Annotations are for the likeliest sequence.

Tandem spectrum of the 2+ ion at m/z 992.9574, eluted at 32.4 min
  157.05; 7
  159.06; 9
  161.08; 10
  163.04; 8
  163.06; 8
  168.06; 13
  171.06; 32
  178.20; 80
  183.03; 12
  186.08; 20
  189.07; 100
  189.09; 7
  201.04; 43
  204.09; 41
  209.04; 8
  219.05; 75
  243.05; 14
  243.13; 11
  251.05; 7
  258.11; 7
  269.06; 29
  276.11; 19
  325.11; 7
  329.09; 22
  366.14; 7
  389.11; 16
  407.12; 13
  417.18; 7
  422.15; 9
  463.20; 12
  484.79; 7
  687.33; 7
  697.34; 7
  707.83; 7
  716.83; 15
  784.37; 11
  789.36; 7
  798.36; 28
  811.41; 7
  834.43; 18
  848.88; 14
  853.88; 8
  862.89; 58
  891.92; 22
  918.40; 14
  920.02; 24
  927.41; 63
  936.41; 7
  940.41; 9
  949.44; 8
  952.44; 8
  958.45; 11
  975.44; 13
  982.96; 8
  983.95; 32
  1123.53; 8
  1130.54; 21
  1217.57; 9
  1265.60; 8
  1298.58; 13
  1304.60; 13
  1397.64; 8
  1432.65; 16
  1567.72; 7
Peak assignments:
ion	m/z
y11	1298.58
y12 +V	1397.64
y16++	891.92
y17++ +D	949.44
b7	687.33
b9 +RD	958.45
b11 +TA	1130.54
b12 +S	1217.57
b13 +S	1304.60
b14 +Q	1432.65
b14++	716.83
b15++ +Y	798.36
b16++ +E	862.89
b17++ +E	927.41
y2-H2O	243.13
b14-H2O++	707.83
b15-H2O++	789.36
b16-H2O++	853.88
b17-H2O++	918.40
precursor-H2O++	983.95
GAE internal	258.11
YEE internal	422.15
Possible sequences:
* SDGAEKVRDTASSQYEEL, 99%
Mass error: -1.0 ppm | Intensity explained: 33% | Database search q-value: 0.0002 | Source protein: Uncharacterized protein (LOC112275596, A0A2K1IJC3) | Residues: 301-318 | Order not fixed by the main ion series: G3-K6, R8-D9, T10-A11

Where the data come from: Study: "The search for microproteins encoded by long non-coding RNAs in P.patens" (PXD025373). The sample was obtained from Physcomitrium patens. The sample: material: gametophore; extract: endogenous peptides. Protease digestion: not performed. Tandem mass spectra were obtained on Q Exactive HF by means of HCD fragmentation.